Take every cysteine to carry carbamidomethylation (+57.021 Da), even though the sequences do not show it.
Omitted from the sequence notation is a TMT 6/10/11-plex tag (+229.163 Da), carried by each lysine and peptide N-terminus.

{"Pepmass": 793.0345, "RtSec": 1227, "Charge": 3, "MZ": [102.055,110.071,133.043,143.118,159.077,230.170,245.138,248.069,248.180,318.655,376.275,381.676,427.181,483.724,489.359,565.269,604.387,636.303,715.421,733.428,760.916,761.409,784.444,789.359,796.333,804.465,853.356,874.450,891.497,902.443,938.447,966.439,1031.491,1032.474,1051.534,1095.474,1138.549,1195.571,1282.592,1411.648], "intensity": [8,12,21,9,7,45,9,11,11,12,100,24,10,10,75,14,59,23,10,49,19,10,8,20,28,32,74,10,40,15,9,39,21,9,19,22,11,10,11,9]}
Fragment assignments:
y1	376.28
y2	489.36
y3	604.39
y4	733.43
y5	804.47
y6	891.50
y7	1051.53
y8	1138.55
y9	1195.57
y11	1411.65
b3	565.27
b4	636.30
b5	796.33
b6	853.36
b7	966.44
b8	1095.47
y4-H2O	715.42
b6-CH4SO	789.36
b7-CH4SO	902.44
a7	938.45
internal-SA	159.08
internal-SC	248.07
imm. E	102.06
imm. C(cam)	133.04
tag ion	230.17
Proposed sequence: M(+15.99)GMACGLESGSCSAEDLK
Confidence: toss-up, 55%
Lower-ranked matches: MGM(+15.99)ACGLESGSCSAEDLK - toss-up, 40%
Protein: Transcription factor (TFDP3, A0A8V0YW23); Location: 323-340; Protein's organism: Gallus gallus; Measured neutral mass: 2376.082 Da

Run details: The sample originates from Gallus gallus. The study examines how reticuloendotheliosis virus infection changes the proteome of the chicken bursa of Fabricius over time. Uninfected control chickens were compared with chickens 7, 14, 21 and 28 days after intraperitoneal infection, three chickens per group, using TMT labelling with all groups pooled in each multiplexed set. Bursa ground in liquid nitrogen, TCA/acetone precipitation, SDS lysis, trypsin digestion, TMT labelling and pooling, high-pH reversed-phase fractionation into 6 fractions; nanoLC (EASY-nLC 1000) Q Exactive Plus DDA. Recorded for this sample: strain: specific-pathogen-free chicken; material: bursa of Fabricius; fraction: 5. Protease: trypsin. Instrument: Q Exactive Plus (fragmentation by HCD).